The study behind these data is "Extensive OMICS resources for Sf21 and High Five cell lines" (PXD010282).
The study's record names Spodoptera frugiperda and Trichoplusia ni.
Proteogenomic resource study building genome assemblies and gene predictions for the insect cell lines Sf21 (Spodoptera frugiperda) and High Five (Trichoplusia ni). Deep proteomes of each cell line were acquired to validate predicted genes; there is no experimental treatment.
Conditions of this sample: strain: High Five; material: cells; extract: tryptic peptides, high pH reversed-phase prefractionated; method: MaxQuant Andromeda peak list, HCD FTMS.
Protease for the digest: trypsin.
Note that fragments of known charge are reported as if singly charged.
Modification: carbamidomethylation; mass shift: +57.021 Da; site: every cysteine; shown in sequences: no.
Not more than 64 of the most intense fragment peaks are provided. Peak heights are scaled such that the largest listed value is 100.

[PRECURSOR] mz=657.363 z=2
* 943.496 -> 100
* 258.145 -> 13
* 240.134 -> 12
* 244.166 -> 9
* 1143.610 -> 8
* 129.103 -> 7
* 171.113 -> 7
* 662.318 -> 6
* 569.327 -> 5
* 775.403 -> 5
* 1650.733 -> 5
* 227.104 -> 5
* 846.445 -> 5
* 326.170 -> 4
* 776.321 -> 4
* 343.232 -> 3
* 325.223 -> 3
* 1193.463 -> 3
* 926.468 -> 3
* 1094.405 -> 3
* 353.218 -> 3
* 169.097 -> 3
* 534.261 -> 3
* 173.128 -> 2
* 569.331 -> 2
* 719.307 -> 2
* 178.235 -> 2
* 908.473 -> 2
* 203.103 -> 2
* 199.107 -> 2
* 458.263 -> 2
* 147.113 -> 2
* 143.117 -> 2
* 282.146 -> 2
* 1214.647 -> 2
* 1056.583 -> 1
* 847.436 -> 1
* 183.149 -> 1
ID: VASLPALQNSGTR (very high)
Calculated mass: 1312.7099 Da
Matched intensity: 69%
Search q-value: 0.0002
Species: Trichoplusia ni
Measured neutral mass: 1312.711 Da
Stretches of unproven order: N9-R13
Ions assigned: a2 = 143.117 | int(PA) = 169.097 | b2 = 171.113 | b3-H2O = 240.134 | b3 = 258.145 | b4-H2O = 353.218 | y5 = 534.261 | y6 = 662.318 | y7 = 775.403 | y8 = 846.445 | y9-NH3 = 926.468 | y9 = 943.496 | y10 = 1056.583 | y11 = 1143.610 | y12 = 1214.647